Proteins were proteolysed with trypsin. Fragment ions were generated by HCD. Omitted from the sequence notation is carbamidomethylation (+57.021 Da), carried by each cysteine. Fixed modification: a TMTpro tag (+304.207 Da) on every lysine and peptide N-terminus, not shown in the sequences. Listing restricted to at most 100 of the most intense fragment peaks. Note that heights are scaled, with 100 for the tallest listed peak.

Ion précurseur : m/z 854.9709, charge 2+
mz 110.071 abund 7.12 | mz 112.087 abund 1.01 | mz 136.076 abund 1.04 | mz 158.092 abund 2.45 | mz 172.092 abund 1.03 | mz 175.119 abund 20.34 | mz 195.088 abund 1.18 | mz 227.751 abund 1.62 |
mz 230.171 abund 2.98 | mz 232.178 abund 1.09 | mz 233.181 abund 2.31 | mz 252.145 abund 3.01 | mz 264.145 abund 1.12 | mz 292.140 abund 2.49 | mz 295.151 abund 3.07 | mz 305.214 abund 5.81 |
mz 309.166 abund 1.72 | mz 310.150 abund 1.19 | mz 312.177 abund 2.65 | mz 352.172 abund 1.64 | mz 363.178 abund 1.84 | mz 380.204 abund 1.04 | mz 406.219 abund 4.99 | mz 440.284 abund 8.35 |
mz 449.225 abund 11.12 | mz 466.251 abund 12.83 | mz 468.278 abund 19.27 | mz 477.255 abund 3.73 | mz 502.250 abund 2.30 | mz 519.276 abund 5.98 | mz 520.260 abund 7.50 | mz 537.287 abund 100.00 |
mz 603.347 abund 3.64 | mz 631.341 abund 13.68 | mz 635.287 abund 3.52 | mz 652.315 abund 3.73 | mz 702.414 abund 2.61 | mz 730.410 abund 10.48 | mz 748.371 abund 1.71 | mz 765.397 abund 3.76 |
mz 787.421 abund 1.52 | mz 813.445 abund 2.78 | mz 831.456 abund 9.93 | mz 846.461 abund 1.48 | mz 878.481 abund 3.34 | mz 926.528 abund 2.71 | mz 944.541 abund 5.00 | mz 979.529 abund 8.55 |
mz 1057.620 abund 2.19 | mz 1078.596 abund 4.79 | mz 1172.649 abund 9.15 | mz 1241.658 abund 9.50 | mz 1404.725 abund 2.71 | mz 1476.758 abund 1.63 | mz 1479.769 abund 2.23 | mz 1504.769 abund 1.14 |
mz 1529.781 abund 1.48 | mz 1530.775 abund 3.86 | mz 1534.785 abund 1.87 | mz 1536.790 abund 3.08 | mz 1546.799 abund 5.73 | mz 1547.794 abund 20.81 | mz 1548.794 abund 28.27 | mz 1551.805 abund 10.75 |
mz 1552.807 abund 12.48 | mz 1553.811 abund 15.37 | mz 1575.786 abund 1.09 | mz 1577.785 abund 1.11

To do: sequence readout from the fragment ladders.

At charge 2+, a precursor m/z of 854.9709 gives a neutral mass of 1707.927 Da.

y series, C-terminal end first, starting from the mass of water plus a proton (19.018):
y1 175.119: +156.101 = R
y2 312.177: +137.058 = H
y4 466.251: +154.074 = a mass that would fit G + P
y5 537.287: +71.036 = A
y6 652.315: +115.028 = D
y7 765.397: +113.082 = L/I
y8 878.481: +113.084 = L/I
y9 979.529: +101.048 = T
y10 1078.596: +99.067 = V
y11 1241.658: +163.062 = Y
MH+ - last y ion: 467.28 = Y with the terminal +304.21

From the N-terminus, the b series, with one proton (1.007) as its origin:
b1 468.278: +467.271 = Y with the terminal +304.21
b2 631.341: +163.063 = Y
b3 730.410: +99.069 = V
b4 831.456: +101.046 = T
b5 944.541: +113.085 = L/I
b6 1057.620: +113.079 = L/I
b7 1172.649: +115.029 = D

Combined: YYVTLLDA{154.074}HR. These steps give only the mass of each gap. L is written for L/I.

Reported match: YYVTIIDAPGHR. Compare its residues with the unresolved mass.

PG weighs 154.074, for the gap of 154.074.
The whole peptide comes to 1707.927 Da, against 1707.927 measured.

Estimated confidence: very strong, 99%
Assigned peaks: 110.071 is imm(H), 112.087 is imm(R-NH3), 136.076 is imm(Y), 158.092 is y1-NH3, 175.119 is y1, 195.088 is GH internal, 292.140 is PGH internal, 295.151 is y2-NH3, 305.214 is whole tag, 312.177 is y2, 352.172 is y3-NH3, 363.178 is APGH internal, 440.284 is a1, 449.225 is y4-NH3, 466.251 is y4, 468.278 is b1, 520.260 is y5-NH3, 537.287 is y5, 603.347 is a2, 631.341 is b2, 635.287 is y6-NH3, 652.315 is y6, 702.414 is a3, 730.410 is b3, 748.371 is y7-NH3, 765.397 is y7, 813.445 is b4-H2O, 831.456 is b4, 846.461 is prec-NH3^2, 878.481 is y8, 926.528 is b5-H2O, 944.541 is b5, 979.529 is y9, 1057.620 is b6, 1078.596 is y10, 1172.649 is b7, 1241.658 is y11